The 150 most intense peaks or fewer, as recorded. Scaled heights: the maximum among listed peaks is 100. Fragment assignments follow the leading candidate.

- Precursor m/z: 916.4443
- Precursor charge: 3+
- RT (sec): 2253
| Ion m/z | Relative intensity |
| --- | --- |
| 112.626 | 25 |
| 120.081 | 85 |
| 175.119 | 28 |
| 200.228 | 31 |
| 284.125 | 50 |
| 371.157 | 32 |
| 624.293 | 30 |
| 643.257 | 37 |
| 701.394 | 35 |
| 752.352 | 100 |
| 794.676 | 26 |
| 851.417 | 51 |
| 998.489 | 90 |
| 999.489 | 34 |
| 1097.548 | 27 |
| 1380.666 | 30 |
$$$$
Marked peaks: 175.12: y1+ +R; 624.29: y4+ +W(kyn)MQ; 752.35: y5+ +Q; 851.42: y6+ +V; 998.49: y7+ +F; 1097.55: y8+ +V; 1380.67: y11+ +PAD; 371.16: b4-H2O+; 284.13: internal-PAD; 120.08: imm. F; 999.49: y7+ iso1
Proposed peptide: ESATITC(cam)LVTGFSPADVFVQW(kyn)MQR (prob. 40%)
Observed mass: 2746.311 Da

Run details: The sample is from Homo sapiens. Conditions of this sample: material: sputum. Digestion enzyme: trypsin. Data acquired on Q Exactive HF.